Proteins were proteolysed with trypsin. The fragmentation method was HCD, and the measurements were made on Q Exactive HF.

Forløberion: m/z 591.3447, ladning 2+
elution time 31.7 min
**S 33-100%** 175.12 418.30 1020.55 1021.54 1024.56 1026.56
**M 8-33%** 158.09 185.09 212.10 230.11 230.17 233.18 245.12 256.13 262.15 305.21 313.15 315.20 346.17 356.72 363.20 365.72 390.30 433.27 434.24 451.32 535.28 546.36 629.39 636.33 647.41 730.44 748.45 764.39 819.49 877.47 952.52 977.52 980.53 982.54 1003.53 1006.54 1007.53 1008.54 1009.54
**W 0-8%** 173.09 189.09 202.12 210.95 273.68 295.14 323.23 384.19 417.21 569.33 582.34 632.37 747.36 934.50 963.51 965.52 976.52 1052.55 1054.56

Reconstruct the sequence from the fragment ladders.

Neutral precursor mass: 1180.675 Da, from m/z 591.3447 at charge 2+.

y series, C-terminal end first, starting from the mass of water plus a proton (19.018):
y1 175.12: +156.10 = R
y2 262.15: +87.03 = S
y3 363.20: +101.05 = T
y4 434.24: +71.04 = A
y5 535.28: +101.04 = T
y6 636.33: +101.05 = T
y7 764.39: +128.06 = Q
Subtracting the last y ion from MH+: 417.29 = L/I with the terminal +304.21

b series, read from the N-terminus, starting from a proton (1.007):
b1 418.30: +417.29 = L/I with the terminal +304.21
b2 546.36: +128.06 = Q
b3 647.41: +101.05 = T
b4 748.45: +101.04 = T
b5 819.49: +71.04 = A
The last b ion falls 344.18 short of MH+ minus water, which corresponds to an open gap

Peptide match (tmtpro)-LQTTATSR; calc. mass 1180.674 Da. The steps do not tell L from I, so the letters chosen there are not shown by the ladders.

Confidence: 99%
Peak assignments: {"175.12": "y1", "418.30": "b1", "305.21": "tag ion", "546.36": "b2", "158.09": "y1-NH3", "245.12": "y2-NH3", "390.30": "a1", "764.39": "y7", "535.28": "y5", "262.15": "y2", "647.41": "b3", "346.17": "y3-NH3", "434.24": "y4", "636.33": "y6", "748.45": "b4", "819.49": "b5", "730.44": "b4-H2O", "363.20": "y3", "629.39": "b3-H2O", "747.36": "y7-NH3", "417.21": "y4-NH3", "582.34": "precursor-H2O^2"}